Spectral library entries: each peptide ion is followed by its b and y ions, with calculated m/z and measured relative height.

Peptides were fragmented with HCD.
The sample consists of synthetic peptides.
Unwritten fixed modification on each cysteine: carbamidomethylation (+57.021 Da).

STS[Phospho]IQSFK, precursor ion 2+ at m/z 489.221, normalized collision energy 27
147.113 29% = y1
189.087 67% = b2
255.140 3% = y4++
294.181 17% = y2
356.085 9% = b3
381.213 63% = y3
445.705 19% = y7++
509.272 72% = y4
622.356 39% = y5
789.354 100% = y6
890.402 3% = y7

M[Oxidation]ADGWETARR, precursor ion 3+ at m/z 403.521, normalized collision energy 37
166.114 1% = y2++
175.119 91% = y1
201.632 5% = y3++
219.080 5% = b2
252.156 44% = y4++
316.677 37% = y5++
331.220 3% = y2
402.257 6% = y3
409.717 19% = y6++
438.228 100% = y7++
495.741 19% = y8++
503.305 11% = y4
531.260 9% = y9++
632.347 10% = y5

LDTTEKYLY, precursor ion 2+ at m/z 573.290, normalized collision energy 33
182.081 100% = y1
229.118 62% = b2
295.165 12% = y2
330.166 6% = b3
560.256 7% = b5
586.324 19% = y4
688.351 13% = b6
715.366 18% = y5
816.414 16% = y6
851.415 58% = b7
964.499 23% = b8
1032.488 12% = y8

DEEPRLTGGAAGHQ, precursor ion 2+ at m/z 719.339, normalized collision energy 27
147.076 29% = y1
245.077 7% = b2
284.135 31% = y2
341.157 20% = y3
374.119 3% = b3
412.194 13% = y4
483.231 3% = y5
513.746 2% = b10++
532.783 75% = y11++
540.253 2% = y6
577.775 3% = b12++
597.305 25% = y12++
627.273 4% = b5
646.305 100% = b13++
661.826 53% = y13++
698.322 6% = y8
740.357 3% = b6
811.406 4% = y9
841.405 4% = b7
955.448 4% = b9
1026.485 13% = b10
1064.560 5% = y11
1097.522 16% = b11
1154.544 52% = b12
1291.603 10% = b13

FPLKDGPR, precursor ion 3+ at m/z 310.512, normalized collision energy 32
136.589 2% = y2++
175.119 16% = y1
272.172 6% = y2
286.661 8% = y5++
329.193 100% = y3
343.203 2% = y6++
391.730 2% = y7++
444.220 30% = y4
572.315 48% = y5
685.399 28% = y6

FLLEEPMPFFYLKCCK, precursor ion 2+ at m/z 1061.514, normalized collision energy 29
261.160 65% = b2
307.143 5% = y2
374.244 22% = b3
467.174 17% = y3
503.286 16% = b4
595.269 17% = y4
631.807 26% = y9++
632.329 12% = b5
708.353 17% = y5
729.382 2% = b6
745.853 30% = y11++
810.375 6% = y12++
860.422 3% = b7
871.416 16% = y6
874.896 8% = y13++
931.438 29% = y14++
987.980 5% = y15++
1018.485 14% = y7
1165.553 2% = y8
1262.606 61% = y9
1393.646 8% = y10
1490.699 100% = y11
1619.742 12% = y12
1748.784 8% = y13

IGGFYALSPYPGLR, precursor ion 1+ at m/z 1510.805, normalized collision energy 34
175.119 100% = y1
228.134 6% = b3
375.203 21% = b4
442.277 91% = y4
538.266 15% = b5
605.341 9% = y5
609.303 85% = b6
702.393 79% = y6
722.387 21% = b7
789.425 29% = y7
809.419 21% = b8
902.509 21% = y8
906.472 12% = b9
973.547 21% = y9
1069.535 21% = b10
1136.610 15% = y10
1340.700 21% = y12

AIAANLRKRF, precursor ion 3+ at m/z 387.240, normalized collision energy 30
185.128 4% = b2
452.777 8% = y7++
488.296 100% = y8++
544.838 9% = y9++

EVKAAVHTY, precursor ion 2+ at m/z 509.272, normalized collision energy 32
182.081 42% = y1
229.118 13% = b2
283.129 100% = y2
357.213 3% = b3
368.211 35% = b7++
395.216 54% = y7++
418.735 47% = b8++
420.188 60% = y3
428.250 12% = b4
444.751 15% = y8++
499.287 8% = b5
519.256 12% = y4
590.293 32% = y5
598.356 18% = b6
661.330 92% = y6
735.415 21% = b7
789.425 60% = y7

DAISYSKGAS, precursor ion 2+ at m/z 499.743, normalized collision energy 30
106.050 6% = y1
187.071 36% = b2
300.155 16% = b3
362.203 17% = y4
387.187 6% = b4
406.711 5% = y8++
449.235 25% = y5
612.299 31% = y6
699.331 100% = y7
812.415 11% = y8
822.399 7% = b8
893.436 3% = b9

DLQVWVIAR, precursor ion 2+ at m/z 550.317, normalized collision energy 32
175.119 10% = y1
229.118 27% = b2
246.156 9% = y2
322.698 2% = y5++
357.177 38% = b3
359.240 19% = y3
456.245 8% = b4
458.309 28% = y4
642.325 2% = b5
644.388 100% = y5
743.456 65% = y6
854.477 9% = b7
871.515 29% = y7